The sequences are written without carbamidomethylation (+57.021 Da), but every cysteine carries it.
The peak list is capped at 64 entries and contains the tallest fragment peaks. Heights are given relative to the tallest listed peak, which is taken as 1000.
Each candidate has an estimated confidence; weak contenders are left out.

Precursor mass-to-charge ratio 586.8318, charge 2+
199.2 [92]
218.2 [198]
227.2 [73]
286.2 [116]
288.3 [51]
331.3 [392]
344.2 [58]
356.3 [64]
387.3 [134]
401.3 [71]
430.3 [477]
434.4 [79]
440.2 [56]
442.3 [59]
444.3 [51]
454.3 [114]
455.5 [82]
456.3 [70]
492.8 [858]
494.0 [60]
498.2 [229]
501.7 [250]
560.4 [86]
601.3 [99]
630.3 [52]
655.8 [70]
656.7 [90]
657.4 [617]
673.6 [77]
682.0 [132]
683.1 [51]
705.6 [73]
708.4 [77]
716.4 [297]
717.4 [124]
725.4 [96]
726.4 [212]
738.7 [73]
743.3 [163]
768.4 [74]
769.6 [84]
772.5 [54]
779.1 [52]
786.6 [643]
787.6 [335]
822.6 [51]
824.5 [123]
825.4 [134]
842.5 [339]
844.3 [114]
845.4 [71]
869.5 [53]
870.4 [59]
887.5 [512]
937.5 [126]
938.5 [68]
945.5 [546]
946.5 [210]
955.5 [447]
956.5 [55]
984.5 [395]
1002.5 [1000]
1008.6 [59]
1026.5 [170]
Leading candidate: GLDTENIVIAK
Probability: 0.99
Alternative assignments: none found
Modifications: none; Elemental formula: C51H89N13O18; Theoretical neutral mass: 1171.6449 Da; Explained intensity: 60%; Protein match: Thioesterase putative domain-containing protein (B9G79_07535, A0A1Z3N7H1); Organism: Bdellovibrio bacteriovorus; Order not fixed by the main ion series: G1-L2
Peak annotations:
1002.5,y9+
786.6,y7+
657.4,y6+
887.5,y8+
430.3,y4+
955.5,b9+
331.3,y3+
842.5,b8+
787.6,y7+ M+1
501.7,y9++
498.2,b5-H2O+
726.4,b7-NH3+
218.2,y2+
1026.5,b10+
743.3,b7+
825.4,b8-NH3+
387.3,b4+
937.5,b9-H2O+
824.5,b8-H2O+
286.2,b3+
725.4,b7-H2O+
768.4,y7-H2O+
1008.6,b10-H2O+
870.4,y8-NH3+
956.5,b9+ M+1
869.5,y8-H2O+
630.3,b6+
444.3,y8++

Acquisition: The sample: organism: Bdellovibrio bacteriovorus; material: cells; extract: sucrose gradient top fraction (soluble cytosolic proteins); method: LTQ Orbitrap Velos, CID, 120 min stepped gradient. Digested with trypsin. Fragmentation method: CID. Fragments were measured at unit resolution, so match them within 0.5 m/z.